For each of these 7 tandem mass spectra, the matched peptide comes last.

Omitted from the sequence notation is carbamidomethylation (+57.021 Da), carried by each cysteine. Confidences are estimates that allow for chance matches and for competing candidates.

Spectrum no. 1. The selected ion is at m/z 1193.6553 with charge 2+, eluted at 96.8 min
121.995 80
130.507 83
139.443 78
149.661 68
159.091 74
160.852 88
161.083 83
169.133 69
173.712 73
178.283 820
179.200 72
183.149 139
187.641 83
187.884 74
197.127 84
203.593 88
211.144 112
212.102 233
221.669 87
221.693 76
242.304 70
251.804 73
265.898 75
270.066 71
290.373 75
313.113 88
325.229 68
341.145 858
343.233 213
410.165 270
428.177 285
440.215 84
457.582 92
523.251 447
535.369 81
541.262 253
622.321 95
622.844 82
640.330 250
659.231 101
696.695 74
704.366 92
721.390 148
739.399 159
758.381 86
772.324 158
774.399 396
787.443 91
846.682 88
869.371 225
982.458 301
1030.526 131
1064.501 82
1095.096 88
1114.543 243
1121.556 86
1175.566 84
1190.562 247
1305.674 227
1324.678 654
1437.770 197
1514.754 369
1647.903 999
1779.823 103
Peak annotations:
| m/z | ion |
|---|---|
| 341.145 | internal PNE |
| 343.233 | y3 |
| 428.177 | internal PNES |
| 440.215 | internal VPNE |
| 541.262 | internal PNESI |
| 659.231 | internal PDDMEA |
| 721.390 | b7-H2O |
| 739.399 | b7 |
| 787.443 | y7 |
| 1114.543 | y10 |
| 1324.678 | y12 |
| 1437.770 | y13 |
| 1647.903 | y15 |
Top candidate: VVPNESIPIIPIPDDMEAIPVK
How sure: 90%
Molecular formula: C109H180N24O33S
Error: +4.0 ppm
Cleavages seen: 6 of 21
Protein: Receptor-type tyrosine-protein phosphatase gamma (PTPRG, P23470)
Order not shown by the fragments: V1-I7, P8-I9, P11-I12, P13-D15, M16-I19, P20-K22

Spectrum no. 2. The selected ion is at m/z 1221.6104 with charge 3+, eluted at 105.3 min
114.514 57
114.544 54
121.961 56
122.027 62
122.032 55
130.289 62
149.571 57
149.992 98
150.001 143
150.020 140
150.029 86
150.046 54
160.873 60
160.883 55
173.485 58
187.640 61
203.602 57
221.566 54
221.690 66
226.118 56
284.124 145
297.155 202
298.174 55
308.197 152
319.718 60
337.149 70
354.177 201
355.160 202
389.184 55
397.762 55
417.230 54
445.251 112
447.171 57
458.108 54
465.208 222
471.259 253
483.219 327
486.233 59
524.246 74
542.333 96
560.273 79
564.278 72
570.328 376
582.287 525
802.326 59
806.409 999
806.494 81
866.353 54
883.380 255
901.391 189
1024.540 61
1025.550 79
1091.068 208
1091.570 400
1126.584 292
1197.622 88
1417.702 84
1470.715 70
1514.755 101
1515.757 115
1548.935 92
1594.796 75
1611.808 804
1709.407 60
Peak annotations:
| m/z | ion |
|---|---|
| 226.118 | internal PQ |
| 284.124 | b3 |
| 297.155 | internal PAQ |
| 308.197 | internal PPI |
| 337.149 | b4-H2O |
| 354.177 | internal GPAQ |
| 355.160 | b4 |
| 389.184 | internal PGYA |
| 445.251 | y4 |
| 447.171 | internal PMMS |
| 465.208 | b5-H2O |
| 471.259 | internal PPIY |
| 483.219 | b5 |
| 486.233 | internal PPGYA |
| 560.273 | y5 |
| 564.278 | b6-H2O |
| 570.328 | internal PPIYV |
| 582.287 | b6 |
| 806.409 | y15++ |
| 1091.068 | y20++ |
| 1091.570 | y20++ M+1 |
| 1126.584 | y10 |
| 1197.622 | y11 |
| 1417.702 | y13 |
| 1514.755 | y14 |
| 1515.757 | y14 M+1 |
| 1594.796 | y15-NH3 |
| 1611.808 | y15 |
Top candidate: (ac)-SGPAQVPMMSPNGSVPPIYVPPGYAPQVIEDNGVR
How sure: 90%
Molecular formula: C163H252N42O50S2
Error: +5.0 ppm
Cleavages seen: 12 of 34
Protein: Isoform 2 of Fibronectin type-III domain-containing protein 3A (FNDC3A, Q9Y2H6-2)
Order not shown by the fragments: S1-P3, P7-V15, P16-V20, G23-Y24, P26-E30, N32-R35

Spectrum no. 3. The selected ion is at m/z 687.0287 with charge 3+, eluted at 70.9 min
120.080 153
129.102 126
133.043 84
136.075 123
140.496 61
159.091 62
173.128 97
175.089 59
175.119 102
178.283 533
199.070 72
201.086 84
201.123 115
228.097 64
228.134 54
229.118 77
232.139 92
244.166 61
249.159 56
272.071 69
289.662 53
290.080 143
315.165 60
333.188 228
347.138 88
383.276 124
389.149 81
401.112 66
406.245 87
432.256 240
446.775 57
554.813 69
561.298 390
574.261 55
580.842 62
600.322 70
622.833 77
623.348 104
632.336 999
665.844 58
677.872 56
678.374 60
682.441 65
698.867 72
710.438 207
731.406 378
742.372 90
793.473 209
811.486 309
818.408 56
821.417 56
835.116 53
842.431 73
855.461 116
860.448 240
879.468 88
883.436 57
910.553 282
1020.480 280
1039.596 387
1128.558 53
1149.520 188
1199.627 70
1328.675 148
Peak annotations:
| m/z | ion |
|---|---|
| 133.043 | immonium C(cam) |
| 173.128 | internal VT-CO |
| 175.119 | y1 |
| 201.086 | internal AE |
| 201.123 | internal VT |
| 229.118 | internal VE |
| 232.139 | y2 |
| 272.071 | internal EC-H2O |
| 290.080 | internal EC |
| 333.188 | y3 |
| 383.276 | b3 |
| 389.149 | internal VEC |
| 406.245 | b7++ |
| 432.256 | y4 |
| 446.775 | b8-H2O++ |
| 561.298 | y5 |
| 600.322 | b10++ |
| 632.336 | y6 |
| 682.441 | a6 |
| 710.438 | b6 |
| 731.406 | y7 |
| 793.473 | b7-H2O |
| 811.486 | b7 |
| 842.431 | y8-H2O |
| 860.448 | y8 |
| 910.553 | b8 |
| 1020.480 | y9 |
| 1039.596 | b9 |
| 1149.520 | y10 |
| 1199.627 | b10 |
| 1328.675 | b11 |
Top candidate: LIRPMVTVECEVAEVTGR
How sure: 99%
Molecular formula: C87H151N25O28S2
Error: +2.0 ppm
Cleavages seen: 13 of 17
Protein: Sialidase-3 (NEU3, Q9UQ49)
Order not shown by the fragments: L1-R3, P4-V6

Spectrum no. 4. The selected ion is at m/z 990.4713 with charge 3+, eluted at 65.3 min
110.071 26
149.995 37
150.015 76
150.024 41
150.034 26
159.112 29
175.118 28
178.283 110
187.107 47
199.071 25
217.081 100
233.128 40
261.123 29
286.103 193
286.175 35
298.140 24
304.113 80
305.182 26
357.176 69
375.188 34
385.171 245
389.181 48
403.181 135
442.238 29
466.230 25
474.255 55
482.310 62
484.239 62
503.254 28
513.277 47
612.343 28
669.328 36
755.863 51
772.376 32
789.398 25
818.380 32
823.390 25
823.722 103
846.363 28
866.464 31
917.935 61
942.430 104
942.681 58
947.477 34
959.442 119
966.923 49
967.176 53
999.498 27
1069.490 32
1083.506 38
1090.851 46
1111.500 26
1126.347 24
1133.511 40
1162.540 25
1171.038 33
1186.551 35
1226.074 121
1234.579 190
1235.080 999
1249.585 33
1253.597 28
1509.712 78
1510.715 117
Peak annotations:
| m/z | ion |
|---|---|
| 110.071 | immonium H |
| 187.107 | y2-NH3 |
| 199.071 | b2-H2O |
| 217.081 | b2 |
| 286.103 | b3-H2O |
| 286.175 | internal SVV |
| 304.113 | b3 |
| 305.182 | y3 |
| 375.188 | a4 |
| 385.171 | b4-H2O |
| 403.181 | b4 |
| 442.238 | y4 |
| 484.239 | b5-H2O |
| 513.277 | y5 |
| 612.343 | y6 |
| 772.376 | y7 |
| 999.498 | y9 |
| 1226.074 | y22-NH3++ |
| 1234.579 | y22++ |
| 1509.712 | y13 |
| 1510.715 | y13 M+1 |
Top candidate: SESVVPPNYSEGTLPYSYNLCVAHTGK
How sure: 90%
Molecular formula: C131H197N33O44S
Error: +0.3 ppm
Cleavages seen: 11 of 26
Protein: Protocadherin gamma-B4 (PCDHGB4, Q9UN71)
Order not shown by the fragments: S1-E2, P6-L14, P15-Y18, N19-L20, T25-K27

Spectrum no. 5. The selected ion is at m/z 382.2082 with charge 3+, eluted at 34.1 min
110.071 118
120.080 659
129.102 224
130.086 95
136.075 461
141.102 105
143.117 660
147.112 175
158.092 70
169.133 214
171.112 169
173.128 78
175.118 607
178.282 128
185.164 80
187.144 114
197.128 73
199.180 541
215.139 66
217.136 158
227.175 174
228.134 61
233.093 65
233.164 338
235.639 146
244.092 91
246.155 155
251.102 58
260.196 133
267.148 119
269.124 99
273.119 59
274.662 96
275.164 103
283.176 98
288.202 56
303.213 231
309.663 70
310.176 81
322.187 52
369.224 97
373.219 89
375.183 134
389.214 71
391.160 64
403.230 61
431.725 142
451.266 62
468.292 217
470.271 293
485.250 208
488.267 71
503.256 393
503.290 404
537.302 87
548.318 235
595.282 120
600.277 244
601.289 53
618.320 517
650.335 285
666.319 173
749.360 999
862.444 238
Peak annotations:
| m/z | ion |
|---|---|
| 158.092 | y1-NH3 |
| 175.118 | y1 |
| 244.092 | b2 |
| 303.213 | y2 |
| 451.266 | y7++ |
| 503.290 | y4 |
Top candidate: QDLERAEKR
How sure: 90%
Molecular formula: C46H81N17O17
Error: +2.7 ppm
Cleavages seen: 4 of 8
Protein: Ninein-like protein (NINL, Q9Y2I6)
Order not shown by the fragments: Q1-D2, L3-R5, A6-E7

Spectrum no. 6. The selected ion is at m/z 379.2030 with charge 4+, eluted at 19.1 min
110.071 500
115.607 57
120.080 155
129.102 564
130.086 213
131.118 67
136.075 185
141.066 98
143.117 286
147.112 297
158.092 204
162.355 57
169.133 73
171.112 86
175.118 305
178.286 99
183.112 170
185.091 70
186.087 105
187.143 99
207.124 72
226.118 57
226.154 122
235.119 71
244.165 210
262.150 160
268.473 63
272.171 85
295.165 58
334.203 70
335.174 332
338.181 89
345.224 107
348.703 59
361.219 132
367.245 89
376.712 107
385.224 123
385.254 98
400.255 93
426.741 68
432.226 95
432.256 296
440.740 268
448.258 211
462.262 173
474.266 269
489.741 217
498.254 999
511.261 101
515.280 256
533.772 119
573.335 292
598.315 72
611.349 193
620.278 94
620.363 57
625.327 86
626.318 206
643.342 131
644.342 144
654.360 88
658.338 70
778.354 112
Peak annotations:
| m/z | ion |
|---|---|
| 129.102 | y1-H2O |
| 130.086 | y1-NH3 |
| 147.112 | y1 |
| 335.174 | y3 |
| 376.712 | b7++ |
| 432.226 | b8-NH3++ |
| 440.740 | b8++ |
| 448.258 | y4 |
| 489.741 | b9-NH3++ |
| 498.254 | b9++ |
| 533.772 | b10++ |
Top candidate: GRREPVGQDALGMK
How sure: 90%
Molecular formula: C62H108N22O20S
Error: -0.1 ppm
Cleavages seen: 6 of 13
Protein: Neurogenic locus notch homolog protein 3 (NOTCH3, Q9UM47)
Order not shown by the fragments: G1-G7, G12-M13

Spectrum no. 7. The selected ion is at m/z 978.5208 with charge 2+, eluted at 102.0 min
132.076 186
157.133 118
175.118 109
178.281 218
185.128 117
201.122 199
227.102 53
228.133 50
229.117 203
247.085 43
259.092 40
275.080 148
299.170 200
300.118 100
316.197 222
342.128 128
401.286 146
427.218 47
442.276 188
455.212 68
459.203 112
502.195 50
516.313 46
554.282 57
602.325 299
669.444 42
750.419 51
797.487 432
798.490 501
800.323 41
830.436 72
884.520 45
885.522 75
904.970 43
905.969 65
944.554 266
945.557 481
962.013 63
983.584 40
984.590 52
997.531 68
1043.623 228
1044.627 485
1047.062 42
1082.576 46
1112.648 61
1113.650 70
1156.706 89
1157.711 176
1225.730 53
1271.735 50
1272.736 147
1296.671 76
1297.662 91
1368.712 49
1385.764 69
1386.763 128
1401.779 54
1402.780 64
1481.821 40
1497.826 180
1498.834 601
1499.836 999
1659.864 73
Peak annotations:
| m/z | ion |
|---|---|
| 157.133 | a2 |
| 175.118 | y1 |
| 185.128 | b2 |
| 299.170 | b3 |
| 342.128 | internal PED |
| 401.286 | y3 |
| 455.212 | internal PEDI |
| 459.203 | b4 |
| 516.313 | y4 |
| 554.282 | internal PEDIV |
| 797.487 | y7 |
| 800.323 | b7 |
| 944.554 | y8 |
| 1043.623 | y9 |
| 1156.706 | y10 |
| 1271.735 | y11 |
| 1497.826 | y13 |
Top candidate: AINCPEDIVFPALDILR
How sure: 90%
Molecular formula: C88H142N22O26S
Error: +4.3 ppm
Cleavages seen: 11 of 16
Order not shown by the fragments: A1-I2, P5-E6, P11-L13

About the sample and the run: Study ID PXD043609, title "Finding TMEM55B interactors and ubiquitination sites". Organism(s): Homo sapiens. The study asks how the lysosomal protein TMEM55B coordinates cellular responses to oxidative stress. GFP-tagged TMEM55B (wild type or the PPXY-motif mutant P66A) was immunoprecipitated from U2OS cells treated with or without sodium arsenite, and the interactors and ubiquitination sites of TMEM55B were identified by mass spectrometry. Sample details: strain: U2OS; material: cells; genotype: overexpression of TMEM55B-GFP; extract: GFP immunoprecipitation, gel bands. The peptides come from proteins digested with trypsin. Mass spectrometer Orbitrap Fusion Lumos, fragmentation HCD.